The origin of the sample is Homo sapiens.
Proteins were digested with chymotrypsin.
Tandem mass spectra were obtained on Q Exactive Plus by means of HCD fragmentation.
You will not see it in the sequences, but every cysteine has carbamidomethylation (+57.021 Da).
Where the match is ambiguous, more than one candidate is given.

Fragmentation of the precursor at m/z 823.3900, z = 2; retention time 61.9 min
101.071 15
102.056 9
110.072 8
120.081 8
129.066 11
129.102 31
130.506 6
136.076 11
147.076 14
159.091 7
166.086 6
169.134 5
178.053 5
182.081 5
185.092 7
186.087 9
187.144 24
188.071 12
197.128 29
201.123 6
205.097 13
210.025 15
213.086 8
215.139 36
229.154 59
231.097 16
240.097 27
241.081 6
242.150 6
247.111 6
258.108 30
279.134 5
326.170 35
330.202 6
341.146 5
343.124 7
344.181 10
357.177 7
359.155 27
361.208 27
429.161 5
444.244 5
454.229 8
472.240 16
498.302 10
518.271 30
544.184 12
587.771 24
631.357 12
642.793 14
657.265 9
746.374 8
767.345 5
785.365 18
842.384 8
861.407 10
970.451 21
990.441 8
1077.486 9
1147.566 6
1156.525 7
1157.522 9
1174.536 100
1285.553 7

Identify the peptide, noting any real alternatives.
ITEQPSEDDIKGQW
Match confidence: 0.99

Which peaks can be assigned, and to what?
205.097 y1; 518.271 y4; 631.357 y5; 746.374 y6; 861.407 y7; 990.441 y8; 1077.486 y9; 1174.536 y10; 587.771 y10^2+; 215.139 b2; 344.181 b3; 472.240 b4; 785.365 b7; 1156.525 y10-18; 642.793 y11-18^2+; 197.128 b2-18; 326.170 b3-18; 454.229 b4-18; 187.144 a2; 444.244 a4; 185.092 internal-PS; 186.087 internal-GQ; 213.086 internal-TE-18; 231.097 internal-TE; 240.097 internal-EQ-18; 258.108 internal-EQ; 341.146 internal-TEQ-18; 359.155 internal-TEQ; 429.161 internal-PSED; 544.184 internal-PSEDD; 101.071 immonium Q; 102.056 immonium E; 159.091 immonium W; 1157.522 y10-18 M+1

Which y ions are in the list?
y1, y4, y5, y6, y7, y8, y9 and y10.

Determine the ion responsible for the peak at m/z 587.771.
Peak m/z 587.771 -> y10^2+: the last 10 residues (PSEDDIKGQW), charge 2+.

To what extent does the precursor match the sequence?
Error +1.4 ppm vs. calculated m/z 823.3888.